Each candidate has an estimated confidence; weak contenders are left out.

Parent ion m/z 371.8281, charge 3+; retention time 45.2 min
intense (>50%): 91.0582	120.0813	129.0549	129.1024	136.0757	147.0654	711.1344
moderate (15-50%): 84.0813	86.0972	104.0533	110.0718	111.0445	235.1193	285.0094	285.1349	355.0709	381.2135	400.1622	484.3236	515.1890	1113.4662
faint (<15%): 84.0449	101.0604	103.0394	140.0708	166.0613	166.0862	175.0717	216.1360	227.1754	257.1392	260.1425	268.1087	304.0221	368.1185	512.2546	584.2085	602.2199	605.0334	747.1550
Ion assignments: 166.0862 = y1 +F | 381.2135 = y3 +KS | 512.2546 = y4 +M | 285.1349 = b2 +FH | 400.1622 = b3 +D | 515.1890 = b4 +D | 602.2199 = b5 +S | 584.2085 = b5-H2O | 257.1392 = a2 | 1113.4662 = prec | 368.1185 = internal HDD | 84.0813 = imm K-NH3 | 104.0533 = imm M | 110.0718 = imm H | 120.0813 = imm F
ID: FHDDSMKSF, probability 99%
Elemental formula: C49H68N12O16S; Matched intensity: 36%; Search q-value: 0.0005; Protein match: Chromatin assembly factor 1 subunit B (CHAF1B, Q13112); Location: 228-236; Taxon: Homo sapiens; Order not shown by the fragments: F1-H2, K7-S8

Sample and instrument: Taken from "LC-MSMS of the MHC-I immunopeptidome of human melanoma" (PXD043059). The sample derives from Homo sapiens. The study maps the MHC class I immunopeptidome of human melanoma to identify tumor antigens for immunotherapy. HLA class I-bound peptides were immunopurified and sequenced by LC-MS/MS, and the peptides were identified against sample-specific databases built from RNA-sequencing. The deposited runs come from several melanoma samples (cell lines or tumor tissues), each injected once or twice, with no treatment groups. Experimental condition: extract: MHC class I immunoprecipitated peptides. Prep note: protease digestion skipped. Tandem mass spectra were obtained on orbitrap.